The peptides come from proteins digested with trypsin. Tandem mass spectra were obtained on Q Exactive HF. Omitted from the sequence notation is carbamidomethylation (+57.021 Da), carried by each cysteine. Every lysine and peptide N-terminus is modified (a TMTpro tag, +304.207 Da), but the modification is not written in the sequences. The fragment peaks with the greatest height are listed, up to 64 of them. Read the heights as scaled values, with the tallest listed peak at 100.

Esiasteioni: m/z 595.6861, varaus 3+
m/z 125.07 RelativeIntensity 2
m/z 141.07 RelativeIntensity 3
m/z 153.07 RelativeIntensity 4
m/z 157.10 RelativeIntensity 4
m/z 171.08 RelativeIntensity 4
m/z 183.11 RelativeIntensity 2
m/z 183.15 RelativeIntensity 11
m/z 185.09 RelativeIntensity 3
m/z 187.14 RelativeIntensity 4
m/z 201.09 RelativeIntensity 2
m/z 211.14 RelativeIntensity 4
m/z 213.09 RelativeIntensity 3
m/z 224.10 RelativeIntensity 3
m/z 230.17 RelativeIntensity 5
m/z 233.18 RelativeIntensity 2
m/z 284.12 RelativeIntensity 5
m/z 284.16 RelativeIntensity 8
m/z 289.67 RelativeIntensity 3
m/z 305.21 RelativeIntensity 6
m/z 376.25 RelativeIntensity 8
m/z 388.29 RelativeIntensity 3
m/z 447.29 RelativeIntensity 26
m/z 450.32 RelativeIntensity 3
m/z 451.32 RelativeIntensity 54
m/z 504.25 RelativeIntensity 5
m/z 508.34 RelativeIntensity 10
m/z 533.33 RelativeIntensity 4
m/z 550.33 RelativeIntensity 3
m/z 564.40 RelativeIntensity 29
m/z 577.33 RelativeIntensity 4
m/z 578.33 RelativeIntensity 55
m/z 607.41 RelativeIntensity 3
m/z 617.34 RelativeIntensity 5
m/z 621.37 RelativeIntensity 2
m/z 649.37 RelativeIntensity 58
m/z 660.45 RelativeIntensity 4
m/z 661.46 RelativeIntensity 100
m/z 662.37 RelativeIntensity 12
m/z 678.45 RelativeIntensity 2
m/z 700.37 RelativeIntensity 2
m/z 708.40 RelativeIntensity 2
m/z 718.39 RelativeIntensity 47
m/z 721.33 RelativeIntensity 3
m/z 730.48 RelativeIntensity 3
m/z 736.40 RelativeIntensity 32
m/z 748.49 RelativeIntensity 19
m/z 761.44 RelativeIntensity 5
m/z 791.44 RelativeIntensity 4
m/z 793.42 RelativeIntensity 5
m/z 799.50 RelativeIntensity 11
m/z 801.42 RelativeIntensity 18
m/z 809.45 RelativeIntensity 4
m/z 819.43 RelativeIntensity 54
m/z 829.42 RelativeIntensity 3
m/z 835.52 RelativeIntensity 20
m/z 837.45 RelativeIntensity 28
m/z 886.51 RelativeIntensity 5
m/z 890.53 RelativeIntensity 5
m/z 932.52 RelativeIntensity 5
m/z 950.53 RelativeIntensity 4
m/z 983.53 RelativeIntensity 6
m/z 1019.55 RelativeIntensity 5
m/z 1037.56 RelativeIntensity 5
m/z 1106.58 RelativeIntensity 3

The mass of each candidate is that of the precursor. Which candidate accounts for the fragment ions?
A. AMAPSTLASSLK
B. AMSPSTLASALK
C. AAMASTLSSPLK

C
Matches among the b and y ions: 4 for A, 3 for B and 13 for C.

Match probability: 99%
Ion assignments:
| m/z | ion |
|---|---|
| 451.32 | y1 |
| 564.40 | y2 |
| 661.46 | y3 |
| 748.49 | y4 |
| 835.52 | y5 |
| 376.25 | b1 |
| 447.29 | b2 |
| 578.33 | b3 |
| 649.37 | b4 |
| 736.40 | b5 |
| 837.45 | b6 |
| 950.53 | b7 |
| 1037.56 | b8 |
| 730.48 | y4-H2O |
| 718.39 | b5-H2O |
| 819.43 | b6-H2O |
| 932.52 | b7-H2O |
| 1019.55 | b8-H2O |
| 1106.58 | b9-H2O |
| 550.33 | a3 |
| 621.37 | a4 |
| 708.40 | a5 |
| 809.45 | a6 |
| 157.10 | int. SP-CO |
| 183.15 | int. PL-CO |
| 185.09 | int. SP |
| 211.14 | int. PL |
| 305.21 | tag ion |